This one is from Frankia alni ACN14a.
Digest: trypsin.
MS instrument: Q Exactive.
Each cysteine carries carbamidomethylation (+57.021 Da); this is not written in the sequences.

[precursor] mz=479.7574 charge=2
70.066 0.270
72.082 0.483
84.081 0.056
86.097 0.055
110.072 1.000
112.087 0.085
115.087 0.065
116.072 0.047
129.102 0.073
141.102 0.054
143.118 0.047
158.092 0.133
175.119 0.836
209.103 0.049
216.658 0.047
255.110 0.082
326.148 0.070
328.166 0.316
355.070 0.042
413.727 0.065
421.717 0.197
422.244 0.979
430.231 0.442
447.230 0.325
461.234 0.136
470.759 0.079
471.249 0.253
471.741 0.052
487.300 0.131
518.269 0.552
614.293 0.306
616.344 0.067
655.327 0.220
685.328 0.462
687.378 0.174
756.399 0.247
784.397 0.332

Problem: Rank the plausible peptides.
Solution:
* DRAEAAAVR (near certain)

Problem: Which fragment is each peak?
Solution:
m/z 175.119: y1
m/z 487.300: y5
m/z 616.344: y6
m/z 687.378: y7
m/z 422.244: y8^2
m/z 614.293: b6
m/z 685.328: b7
m/z 784.397: b8
m/z 158.092: y1-17
m/z 413.727: y8-17^2
m/z 255.110: b2-17
m/z 326.148: b3-17
m/z 756.399: a8
m/z 471.249: parent-17^2
m/z 72.082: immonium V
m/z 112.087: immonium R-17

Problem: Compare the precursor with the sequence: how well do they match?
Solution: With a calculated m/z of 479.7569, the error comes to +1.1 ppm.